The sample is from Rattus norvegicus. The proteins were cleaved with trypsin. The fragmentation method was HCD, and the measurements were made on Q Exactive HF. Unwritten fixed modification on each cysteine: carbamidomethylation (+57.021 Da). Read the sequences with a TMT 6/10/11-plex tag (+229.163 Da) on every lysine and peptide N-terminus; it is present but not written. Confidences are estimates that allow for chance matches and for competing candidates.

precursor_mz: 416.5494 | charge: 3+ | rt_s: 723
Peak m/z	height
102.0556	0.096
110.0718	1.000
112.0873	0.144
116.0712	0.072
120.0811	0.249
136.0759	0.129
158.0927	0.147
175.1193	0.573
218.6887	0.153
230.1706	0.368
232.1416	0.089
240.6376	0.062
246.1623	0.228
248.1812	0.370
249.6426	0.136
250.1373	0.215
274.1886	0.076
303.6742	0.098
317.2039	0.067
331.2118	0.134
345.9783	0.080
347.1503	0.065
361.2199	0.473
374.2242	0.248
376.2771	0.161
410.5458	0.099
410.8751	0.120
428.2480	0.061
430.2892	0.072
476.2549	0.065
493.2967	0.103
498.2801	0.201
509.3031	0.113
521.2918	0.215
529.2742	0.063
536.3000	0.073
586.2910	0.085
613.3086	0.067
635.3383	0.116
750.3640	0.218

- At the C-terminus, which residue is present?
  Arginine, symbol R.

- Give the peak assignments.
  175.1193 [y1]; 274.1886 [y2]; 361.2199 [y3]; 498.2801 [y4]; 249.6426 [y4^2]; 613.3086 [y5]; 317.2039 [b1]; 374.2242 [b2]; 521.2918 [b3]; 635.3383 [b4]; 750.3640 [b5]; 158.0927 [y1-NH3]; 240.6376 [y4-H2O^2]; 493.2967 [a3]; 410.5458 [precursor-H2O^3]; 410.8751 [precursor-NH3^3]; 110.0718 [imm H]; 112.0873 [imm R-NH3]; 120.0811 [imm F]; 230.1706 [cleaved tag]

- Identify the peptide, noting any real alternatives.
  SGFNDHSVR
Match confidence: near certain

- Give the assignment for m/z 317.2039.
  m/z 317.2039 is assigned as b1, that is, the first residue (S), charge 1+.

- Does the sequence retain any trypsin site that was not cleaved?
  Count: 0.

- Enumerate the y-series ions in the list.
  y1, y2, y3, y4 and y5.